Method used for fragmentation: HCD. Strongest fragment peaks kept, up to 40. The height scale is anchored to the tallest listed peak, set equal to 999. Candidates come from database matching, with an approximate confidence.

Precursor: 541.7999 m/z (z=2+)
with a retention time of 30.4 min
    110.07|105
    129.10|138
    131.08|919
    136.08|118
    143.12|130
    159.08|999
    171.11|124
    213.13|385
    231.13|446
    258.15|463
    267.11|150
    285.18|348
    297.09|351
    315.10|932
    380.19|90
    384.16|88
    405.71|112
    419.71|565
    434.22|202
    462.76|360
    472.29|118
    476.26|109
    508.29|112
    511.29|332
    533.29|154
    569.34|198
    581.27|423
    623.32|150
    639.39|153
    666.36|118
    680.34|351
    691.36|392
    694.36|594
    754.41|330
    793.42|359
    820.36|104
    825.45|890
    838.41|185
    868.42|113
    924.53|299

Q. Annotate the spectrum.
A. 110.07 -> H immonium | 131.08 -> a2 | 143.12 -> int AV-CO | 159.08 -> b2 | 171.11 -> int AV | 258.15 -> b3 | 267.11 -> int HE | 419.71 -> b8^2 | 462.76 -> y8^2 | 476.26 -> b9^2 | 508.29 -> int KHEL | 511.29 -> y4 | 533.29 -> prec-NH3^2 | 639.39 -> y5 | 691.36 -> b7-H2O | 754.41 -> y6 | 825.45 -> y7 | 838.41 -> b8 | 924.53 -> y8

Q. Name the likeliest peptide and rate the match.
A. SAVADKHELL
Estimated confidence: 99%
Lower-ranked matches: -

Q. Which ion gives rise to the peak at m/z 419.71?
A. For m/z 419.71, the assignment is b8^2: the first 8 residues (SAVADKHE), charge 2+.

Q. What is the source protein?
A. Eukaryotic translation initiation factor 3 subunit H (EIF3H, O15372), residues 222 to 231.

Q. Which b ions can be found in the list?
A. b2, b3, b8 and b9.

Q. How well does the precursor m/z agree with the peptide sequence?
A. Calculated m/z 541.7957 implies an error of +7.8 ppm.